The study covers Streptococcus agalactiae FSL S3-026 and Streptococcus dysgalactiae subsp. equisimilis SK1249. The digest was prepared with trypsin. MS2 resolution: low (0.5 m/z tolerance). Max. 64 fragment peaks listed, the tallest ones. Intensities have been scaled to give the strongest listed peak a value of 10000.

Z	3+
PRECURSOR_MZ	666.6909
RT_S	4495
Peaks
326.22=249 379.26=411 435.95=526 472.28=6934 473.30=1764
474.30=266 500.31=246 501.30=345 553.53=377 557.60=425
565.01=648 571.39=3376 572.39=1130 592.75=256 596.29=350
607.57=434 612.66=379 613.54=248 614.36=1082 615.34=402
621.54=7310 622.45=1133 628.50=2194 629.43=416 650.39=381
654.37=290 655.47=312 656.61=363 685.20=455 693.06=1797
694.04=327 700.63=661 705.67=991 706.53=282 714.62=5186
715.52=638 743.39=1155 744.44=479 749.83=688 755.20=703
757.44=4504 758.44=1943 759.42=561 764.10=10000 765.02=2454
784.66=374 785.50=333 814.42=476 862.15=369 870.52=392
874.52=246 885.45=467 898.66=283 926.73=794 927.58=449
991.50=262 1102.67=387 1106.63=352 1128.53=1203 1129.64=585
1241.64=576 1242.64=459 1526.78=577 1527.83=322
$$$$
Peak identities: [(472.28, "y4"), (571.39, "y5 +V"), (757.44, "y6 +W"), (379.26, "y6^2"), (870.52, "y7 +L"), (435.95, "y7^2"), (592.75, "y10^2 +ADQ"), (628.50, "y11^2 +A"), (693.06, "y12^2 +E"), (898.66, "y16^2"), (501.30, "b5"), (614.36, "b6 +L"), (743.39, "b7 +E"), (814.42, "b8 +A"), (885.45, "b9 +A"), (1128.53, "b11 +DQ"), (565.01, "b11^2"), (1241.64, "b12 +L"), (621.54, "b12^2"), (714.62, "b13^2 +W"), (1526.78, "b14 +V"), (764.10, "b14^2"), (862.15, "b16^2 +PV"), (926.73, "b17^2 +E"), (596.29, "b6-H2O"), (705.67, "b13-H2O^2"), (572.39, "y5 13C"), (615.34, "b6 13C"), (744.44, "b7 13C"), (758.44, "y6 13C"), (1129.64, "b11 13C"), (1242.64, "b12 13C"), (1527.83, "b14 13C")]
Suggested sequence: TTNLALEAADQLWVPVEK
How sure: confident, 99%
Close rivals: none close
Formula: C90H144N22O29
Calculated mass: 1997.0470 Da
Error: +2.0 ppm
Backbone bonds with an ion: 12 of 17
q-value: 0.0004
From protein: 2,3-bisphosphoglycerate-dependent phosphoglycerate mutase (gpmA, Q8E643)
Position in protein: 64-81
Order not shown by the fragments: N3-A5, D10-Q11, P15-V16